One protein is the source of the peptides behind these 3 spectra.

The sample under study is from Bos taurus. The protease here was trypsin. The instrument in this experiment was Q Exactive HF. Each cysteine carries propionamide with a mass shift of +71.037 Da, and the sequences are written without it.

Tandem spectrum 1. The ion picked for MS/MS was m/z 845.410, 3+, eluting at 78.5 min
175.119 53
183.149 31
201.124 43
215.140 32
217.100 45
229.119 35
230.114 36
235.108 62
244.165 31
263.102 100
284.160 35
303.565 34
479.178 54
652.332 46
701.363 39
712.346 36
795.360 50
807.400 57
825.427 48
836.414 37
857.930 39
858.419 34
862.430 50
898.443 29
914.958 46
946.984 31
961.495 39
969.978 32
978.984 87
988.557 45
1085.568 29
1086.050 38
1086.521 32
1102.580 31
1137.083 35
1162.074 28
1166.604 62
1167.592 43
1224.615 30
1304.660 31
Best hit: FDTDVELTYFHNGGILNYM[Oxidation]IR (confidence 90%)
What each peak is:
263.102 b2
978.984 y16++
235.108 a2
1166.604 y10
807.400 y13++
479.178 b4
175.119 y1
825.427 y6
652.332 y11++
988.557 y9-CH4SO
201.124 int(VE-CO)
857.930 y14++
1086.050 y18++
712.346 y5
229.119 int(VE)
969.978 y16-H2O++
215.140 int(LT)
946.984 y16-CH4SO++

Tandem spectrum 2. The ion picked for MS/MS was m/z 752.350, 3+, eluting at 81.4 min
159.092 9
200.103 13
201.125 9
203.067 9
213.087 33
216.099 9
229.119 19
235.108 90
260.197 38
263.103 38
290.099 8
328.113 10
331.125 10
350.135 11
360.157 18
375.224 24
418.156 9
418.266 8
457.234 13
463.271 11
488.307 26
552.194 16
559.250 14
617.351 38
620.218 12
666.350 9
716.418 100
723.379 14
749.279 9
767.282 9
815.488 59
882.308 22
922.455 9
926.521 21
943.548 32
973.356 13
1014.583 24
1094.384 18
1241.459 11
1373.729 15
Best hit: DFSDSSQDPDFAQVVELDLK (confidence 99%)
What each peak is:
716.418 y6
235.108 a2
815.488 y7
260.197 y2
263.103 b2
617.351 y5
213.087 int(DP)
943.548 y8
488.307 y4
1014.583 y9
375.224 y3
882.308 b8
926.521 y8-NH3
229.119 int(VE)
1094.384 b10
360.157 int(PDF)
552.194 b5
1373.729 y12
559.250 int(PDFAQ)
200.103 int(AQ)
463.271 y8-H2O++
1241.459 b11
350.135 b3
328.113 int(DPD)
331.125 int(SQD)
418.156 int(DSSQ)
203.067 int(SD)
767.282 b7
749.279 b7-H2O
201.125 int(VE-CO)
216.099 int(SQ)
290.099 int(SDS)

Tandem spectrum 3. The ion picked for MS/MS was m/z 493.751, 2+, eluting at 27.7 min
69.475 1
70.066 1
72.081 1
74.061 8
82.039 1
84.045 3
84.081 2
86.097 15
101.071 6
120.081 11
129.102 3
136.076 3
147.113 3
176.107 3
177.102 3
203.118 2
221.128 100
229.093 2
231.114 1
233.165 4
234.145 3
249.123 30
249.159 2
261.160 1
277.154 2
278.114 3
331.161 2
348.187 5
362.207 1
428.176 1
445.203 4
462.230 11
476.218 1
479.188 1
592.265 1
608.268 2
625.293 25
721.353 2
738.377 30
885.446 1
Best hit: TFIYNNSK (confidence 99%)
What each peak is:
221.128 a2
249.123 b2
738.377 y6
625.293 y5
86.097 immonium L/I
462.230 y4
120.081 immonium F
74.061 a1
348.187 y3
233.165 int(FI-CO)
445.203 y4-NH3
234.145 y2
278.114 int(YN)
147.113 y1
129.102 y1-H2O
136.076 immonium Y
608.268 y5-NH3
249.159 int(IY-CO)
331.161 y3-NH3
84.081 immonium K-NH3
721.353 y6-NH3
229.093 int(NN)
277.154 int(IY)
261.160 int(FI)
885.446 y7
231.114 b2-H2O
479.188 int(YNNS)
362.207 b3

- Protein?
  Cytoplasmic aconitate hydratase (ACO1, Q0VCU1).

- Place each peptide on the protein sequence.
  DFSDSSQDPDFAQVVELDLK (345-364), TFIYNNSK (414-421), FDTDVELTYFHNGGILNYMIR (865-885).

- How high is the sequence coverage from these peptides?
  They cover 49 of 889 residues (6%).